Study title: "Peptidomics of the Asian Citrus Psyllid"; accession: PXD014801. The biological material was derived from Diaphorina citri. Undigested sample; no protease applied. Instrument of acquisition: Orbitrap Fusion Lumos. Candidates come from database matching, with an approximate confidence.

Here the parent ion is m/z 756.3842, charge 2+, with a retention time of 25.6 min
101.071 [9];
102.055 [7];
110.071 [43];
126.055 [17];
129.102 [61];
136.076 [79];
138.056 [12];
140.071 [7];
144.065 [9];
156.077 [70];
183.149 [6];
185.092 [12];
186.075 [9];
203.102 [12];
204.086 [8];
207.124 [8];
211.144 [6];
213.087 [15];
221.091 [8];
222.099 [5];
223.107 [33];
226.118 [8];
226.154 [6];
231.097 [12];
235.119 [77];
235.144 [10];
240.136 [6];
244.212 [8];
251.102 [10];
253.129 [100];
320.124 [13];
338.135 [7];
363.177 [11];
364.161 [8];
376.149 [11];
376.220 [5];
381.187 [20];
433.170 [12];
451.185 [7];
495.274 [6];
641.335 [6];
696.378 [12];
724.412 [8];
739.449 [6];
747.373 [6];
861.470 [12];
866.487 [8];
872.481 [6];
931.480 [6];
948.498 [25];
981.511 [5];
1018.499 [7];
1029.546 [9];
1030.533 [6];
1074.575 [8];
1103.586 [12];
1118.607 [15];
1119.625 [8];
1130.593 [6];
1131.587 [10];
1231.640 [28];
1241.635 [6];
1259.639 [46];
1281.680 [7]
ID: ETYGISPRNIQPH
Conf.: secure, 99%
Calculated monoisotopic mass: 1510.7528 Da | Bonds covered: 9 of 12 | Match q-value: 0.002 | Stretches of unproven order: E1-T2, P7-N9
Assigned peaks:
- 101.071: imm(Q)
- 102.055: a1
- 110.071: imm(H)
- 136.076: imm(Y)
- 156.077: y1
- 185.092: internal-SP
- 203.102: a2
- 213.087: b2-H2O
- 221.091: internal-YG
- 226.118: internal-QP
- 231.097: b2
- 235.119: y2-H2O
- 253.129: y2
- 363.177: y3-H2O
- 364.161: y3-NH3
- 376.149: b3-H2O
- 381.187: y3
- 433.170: b4-H2O
- 451.185: b4
- 641.335: y11++
- 747.373: prec-H2O++
- 861.470: y7
- 931.480: y8-NH3
- 948.498: y8
- 1018.499: b9
- 1103.586: a10
- 1118.607: y10
- 1131.587: b10
- 1231.640: a11
- 1241.635: b11-H2O
- 1259.639: b11
- 1281.680: y11